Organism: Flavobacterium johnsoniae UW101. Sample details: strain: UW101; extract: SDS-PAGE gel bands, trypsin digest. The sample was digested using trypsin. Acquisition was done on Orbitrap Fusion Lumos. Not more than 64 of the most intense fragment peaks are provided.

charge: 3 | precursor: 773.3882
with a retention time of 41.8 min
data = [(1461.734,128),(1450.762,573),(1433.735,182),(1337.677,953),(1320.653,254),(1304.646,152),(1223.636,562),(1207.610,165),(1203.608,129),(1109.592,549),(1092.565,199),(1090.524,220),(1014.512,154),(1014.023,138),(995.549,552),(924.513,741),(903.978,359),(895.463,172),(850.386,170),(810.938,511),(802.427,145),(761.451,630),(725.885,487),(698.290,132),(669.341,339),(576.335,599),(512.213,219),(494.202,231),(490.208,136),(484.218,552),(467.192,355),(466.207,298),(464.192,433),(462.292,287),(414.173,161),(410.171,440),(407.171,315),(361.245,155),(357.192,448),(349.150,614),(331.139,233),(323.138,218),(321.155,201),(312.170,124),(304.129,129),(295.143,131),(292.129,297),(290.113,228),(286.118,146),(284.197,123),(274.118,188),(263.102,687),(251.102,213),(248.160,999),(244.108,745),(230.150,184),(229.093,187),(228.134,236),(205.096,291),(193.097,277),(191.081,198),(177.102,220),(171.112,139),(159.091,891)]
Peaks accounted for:
y2 +TK	248.16
y3 +I	361.25
y4 +T	462.29
y5 +N	576.34
y6 +K(+57.02)	761.45
y7 +Y	924.51
y8 +A	995.55
y9 +N	1109.59
y10 +N	1223.64
y11 +N	1337.68
y11^2	669.34
y12 +L	1450.76
y12^2	725.89
y14^2 +GI	810.94
y15^2 +W	903.98
y17^2 +GY	1014.02
b3 +SGF	292.13
b4 +G	349.15
b5 +Y	512.21
b6 +W	698.29
y2-H2O	230.15
y9-NH3	1092.57
y11-NH3	1320.65
y12-NH3	1433.74
y14-NH3^2	802.43
y15-NH3^2	895.46
b3-H2O	274.12
b4-H2O	331.14
b5-H2O	494.20
b8-H2O	850.39
a4	321.16
a5	484.22
internal-GI	171.11
internal-GF-CO	177.10
internal-GF	205.10
internal-LN	228.13
internal-NN	229.09
internal-WG	244.11
internal-GIL	284.20
internal-WGI	357.19
internal-GYW	407.17
internal-NNNA	414.17
internal-GYWG	464.19
imm W	159.09
Ranking:
* SGFGYWGILNNNAYK(+57.02)NTITK [90%]
Elemental formula: C106H156N28O31
Precursor error: -2.7 ppm
Bond coverage: 15 of 19
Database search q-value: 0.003